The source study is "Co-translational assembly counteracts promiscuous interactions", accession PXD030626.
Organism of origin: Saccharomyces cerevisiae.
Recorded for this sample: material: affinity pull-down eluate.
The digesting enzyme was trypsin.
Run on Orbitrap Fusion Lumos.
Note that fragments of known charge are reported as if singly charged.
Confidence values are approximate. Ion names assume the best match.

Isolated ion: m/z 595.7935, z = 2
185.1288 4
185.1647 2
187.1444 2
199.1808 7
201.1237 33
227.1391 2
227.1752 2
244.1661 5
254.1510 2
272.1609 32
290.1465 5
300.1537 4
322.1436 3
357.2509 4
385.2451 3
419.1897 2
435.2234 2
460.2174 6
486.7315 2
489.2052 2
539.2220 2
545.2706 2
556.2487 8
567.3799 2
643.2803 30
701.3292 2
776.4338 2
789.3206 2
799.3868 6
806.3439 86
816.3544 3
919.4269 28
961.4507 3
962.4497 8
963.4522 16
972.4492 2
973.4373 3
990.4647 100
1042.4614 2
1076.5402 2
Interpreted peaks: y2 +DR at 290.1465 | y3 +E at 419.1897 | y4 +H at 556.2487 | y5 +S at 643.2803 | y5(2+) at 322.1436 | y6 +Y at 806.3439 | y7 +I at 919.4269 | y7(2+) at 460.2174 | y8 +A at 990.4647 | y9(2+) +V at 545.2706 | b2 +TV at 201.1237 | b3 +A at 272.1609 | b4 +I at 385.2451 | y4-NH3 at 539.2220 | y6-NH3 at 789.3206 | y8-H2O at 972.4492 | y8-NH3 at 973.4373 | y8-H2O(2+) at 486.7315 | b3-H2O at 254.1510 | a3 at 244.1661 | a4 at 357.2509 | AI internal at 185.1288 | AIYS internal at 435.2234
Match: TVAIYSHEDR 99%
Modified residues: none
Chemical formula: C51H79N15O18
Monoisotopic mass: 1189.5728 Da
Precursor error: -0.3 ppm
Intensity explained: 85%
Backbone bonds with an ion: 8 of 9
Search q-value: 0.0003
Protein's organism: Saccharomyces cerevisiae
Neutral mass: 1189.572 Da
Specificity: one end was not made by the enzyme